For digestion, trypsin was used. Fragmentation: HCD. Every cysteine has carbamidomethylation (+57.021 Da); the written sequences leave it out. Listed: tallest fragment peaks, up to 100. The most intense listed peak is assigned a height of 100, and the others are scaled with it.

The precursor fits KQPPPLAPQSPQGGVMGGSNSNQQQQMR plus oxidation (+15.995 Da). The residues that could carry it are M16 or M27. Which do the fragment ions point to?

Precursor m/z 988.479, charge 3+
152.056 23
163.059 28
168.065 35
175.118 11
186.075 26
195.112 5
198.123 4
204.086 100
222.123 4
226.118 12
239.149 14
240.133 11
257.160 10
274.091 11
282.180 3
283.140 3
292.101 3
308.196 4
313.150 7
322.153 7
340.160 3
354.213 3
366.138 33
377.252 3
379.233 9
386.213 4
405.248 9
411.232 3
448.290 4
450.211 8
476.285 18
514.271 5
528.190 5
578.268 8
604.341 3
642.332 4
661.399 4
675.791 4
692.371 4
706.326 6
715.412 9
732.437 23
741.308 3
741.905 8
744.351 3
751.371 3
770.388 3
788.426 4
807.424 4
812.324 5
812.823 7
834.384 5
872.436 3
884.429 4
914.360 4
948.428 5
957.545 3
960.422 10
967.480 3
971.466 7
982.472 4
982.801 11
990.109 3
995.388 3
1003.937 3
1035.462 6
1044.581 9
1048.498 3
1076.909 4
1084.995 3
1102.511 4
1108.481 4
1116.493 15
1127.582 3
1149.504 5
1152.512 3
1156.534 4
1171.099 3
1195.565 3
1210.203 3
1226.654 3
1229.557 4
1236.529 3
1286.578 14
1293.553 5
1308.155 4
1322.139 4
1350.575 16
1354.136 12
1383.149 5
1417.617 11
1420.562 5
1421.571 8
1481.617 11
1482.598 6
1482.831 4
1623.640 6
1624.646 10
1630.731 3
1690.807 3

Evidence: y3 at 450.211, y4 at 578.268 and y12 at 1350.575. Fits M27. Does not fit M16. M27 carries the modification: KQPPPLAPQSPQGGVMGGSNSNQQQQM[+15.9949]R.

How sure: 99%
Marked peaks:
y1 175.118
b2-18 239.149
b2-17 240.133
b2 257.160
PLA internal 282.180
PQG internal 283.140
PPL internal 308.196
PQS internal 313.150
y2 322.153
PQGG internal 340.160
b3 354.213
PPLA internal 379.233
y3-64 386.213
PPPL internal 405.248
y3 450.211
PPPLA internal 476.285
y4-64 514.271
y4 578.268
PPLAPQ internal 604.341
y5-64 642.332
b6 661.399
y12^2+ 675.791
b14^2+ 692.371
y5 706.326
b7-17 715.412
b7 732.437
y13^2+ 741.308
b15^2+ 741.905
y6-64 770.388
b16^2+ 807.424
y6 834.384
y7-64 884.429
y7 948.428
b9 957.545
y18^2+ 960.422
y8-64 971.466
parent-18^3+ 982.472
parent-17^3+ 982.801
y19^2+ 1003.937
y8 1035.462
b10 1044.581
y21^2+ 1116.493
y9 1149.504
y11-64 1229.557
y10 1236.529
y12-64 1286.578
y11 1293.553
y26-64^2+ 1322.139
y12 1350.575
y26^2+ 1354.136
y13-64 1417.617
y13 1481.617
y16-64 1630.731